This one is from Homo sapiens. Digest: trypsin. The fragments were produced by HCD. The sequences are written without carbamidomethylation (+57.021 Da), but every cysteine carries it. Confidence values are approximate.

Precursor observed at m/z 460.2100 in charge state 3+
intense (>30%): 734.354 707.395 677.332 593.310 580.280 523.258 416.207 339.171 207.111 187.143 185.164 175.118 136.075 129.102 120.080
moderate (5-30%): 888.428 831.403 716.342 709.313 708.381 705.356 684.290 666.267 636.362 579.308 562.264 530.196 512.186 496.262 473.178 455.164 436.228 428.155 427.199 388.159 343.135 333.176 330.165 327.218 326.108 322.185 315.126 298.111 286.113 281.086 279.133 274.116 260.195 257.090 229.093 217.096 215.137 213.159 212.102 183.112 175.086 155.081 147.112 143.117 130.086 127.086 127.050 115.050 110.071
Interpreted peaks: 175.118 (y1 +R); 322.185 (y2 +F); 436.228 (y3 +N); 523.258 (y4 +S); 580.280 (y5 +G); 677.332 (y6 +P); 339.171 (y6²⁺); 734.354 (y7 +G); 831.403 (y8 +P); 416.207 (y8²⁺); 888.428 (y9 +G); 115.050 (b2 +GG); 229.093 (b4 +GG); 343.135 (b5 +N); 330.165 (y6-H2O²⁺); 716.342 (y7-H2O); 326.108 (b5-NH3); 473.178 (b6-NH3); 530.196 (b7-NH3); 127.086 (internal-GP-CO); 155.081 (internal-GP); 212.102 (internal-GPG); 286.113 (internal-GGGN); 120.080 (F immonium)
Candidates:
1. GGGGNFGPGPGSNFR selected as M+1 (prob. 85%)
Mods: none | Molecular formula: C59H84N20O19 | Theoretical neutral mass: 1376.6222 Da | Order not fixed by the main ion series: none